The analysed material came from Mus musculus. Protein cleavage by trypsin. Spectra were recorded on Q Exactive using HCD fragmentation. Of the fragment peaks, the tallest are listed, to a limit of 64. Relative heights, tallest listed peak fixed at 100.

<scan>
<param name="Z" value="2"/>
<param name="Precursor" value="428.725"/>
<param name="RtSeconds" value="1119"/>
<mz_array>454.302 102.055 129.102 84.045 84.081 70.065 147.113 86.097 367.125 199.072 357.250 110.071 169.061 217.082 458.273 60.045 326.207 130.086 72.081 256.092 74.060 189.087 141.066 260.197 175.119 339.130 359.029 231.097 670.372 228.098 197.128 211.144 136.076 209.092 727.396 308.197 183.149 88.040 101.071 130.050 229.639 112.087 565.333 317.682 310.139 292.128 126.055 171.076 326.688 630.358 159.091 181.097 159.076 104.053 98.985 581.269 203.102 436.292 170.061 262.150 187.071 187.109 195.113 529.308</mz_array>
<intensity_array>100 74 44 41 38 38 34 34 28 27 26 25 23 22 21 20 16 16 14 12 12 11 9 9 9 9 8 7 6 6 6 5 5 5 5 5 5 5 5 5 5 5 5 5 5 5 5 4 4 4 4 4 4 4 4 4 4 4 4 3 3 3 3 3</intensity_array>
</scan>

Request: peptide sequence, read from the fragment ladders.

The precursor at m/z 428.725, charge 2+, has a neutral mass of 855.435 Da.

With water plus a proton (19.018) as the starting point, the y ladder from the C-terminus reads:
y1 147.113: +128.095 = K
y2 260.197: +113.084 = L/I
y3 357.250: +97.053 = P
y4 454.302: +97.052 = P
y6 670.372: +216.070 = a gap, perhaps D + T, or E + S
y7 727.396: +57.024 = G
What is left from the last y ion to MH+: 129.05 = E

That gives EG[216.070]PPLK; these steps do not settle the rest. Leu and Ile weigh the same, so both are written L.

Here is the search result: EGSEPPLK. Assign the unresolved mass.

216.070 = SE (calculated 216.075)
Total: 855.434 Da calculated, 855.435 Da from the precursor.

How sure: 0.99
Peak annotations: y4 (454.302); a1 (102.055); y1-18 (129.102); imm. E-18 (84.045); imm. K-17 (84.081); imm. P (70.065); y1 (147.113); imm. L/I (86.097); internal SE-18 (199.072); y3 (357.250); b2-18 (169.061); internal SE (217.082); imm. S (60.045); y1-17 (130.086); b3-18 (256.092); internal SE-28 (189.087); y2 (260.197); y6 (670.372); internal PL (211.144); y7 (727.396); internal PPL (308.197); internal PL-28 (183.149); y5-18 (565.333); y6-18^2 (326.688); a2 (159.076); y4-18 (436.292); b2 (187.071); internal PP (195.113)